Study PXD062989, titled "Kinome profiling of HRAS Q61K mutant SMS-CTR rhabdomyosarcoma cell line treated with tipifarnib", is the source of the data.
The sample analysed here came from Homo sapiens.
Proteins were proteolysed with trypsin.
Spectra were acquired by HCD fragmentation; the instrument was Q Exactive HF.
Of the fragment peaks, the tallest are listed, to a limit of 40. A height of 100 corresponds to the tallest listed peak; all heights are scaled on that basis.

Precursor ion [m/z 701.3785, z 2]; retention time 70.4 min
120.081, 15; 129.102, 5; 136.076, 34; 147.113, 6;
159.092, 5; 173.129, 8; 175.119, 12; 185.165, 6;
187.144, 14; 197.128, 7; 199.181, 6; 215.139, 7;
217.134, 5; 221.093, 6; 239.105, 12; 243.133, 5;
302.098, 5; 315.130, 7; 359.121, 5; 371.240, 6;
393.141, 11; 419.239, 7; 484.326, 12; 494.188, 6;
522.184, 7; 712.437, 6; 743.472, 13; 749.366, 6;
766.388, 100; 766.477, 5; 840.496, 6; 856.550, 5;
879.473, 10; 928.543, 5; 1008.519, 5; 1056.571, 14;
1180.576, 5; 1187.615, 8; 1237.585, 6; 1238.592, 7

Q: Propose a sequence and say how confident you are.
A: ITMSEQLDLPVR
Confidence: 90%

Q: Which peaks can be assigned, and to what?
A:
175.119: y1
371.240: y3
484.326: y4
712.437: y6
840.496: y7
1056.571: y9
1187.615: y10
215.139: b2
197.128: b2-H2O
187.144: a2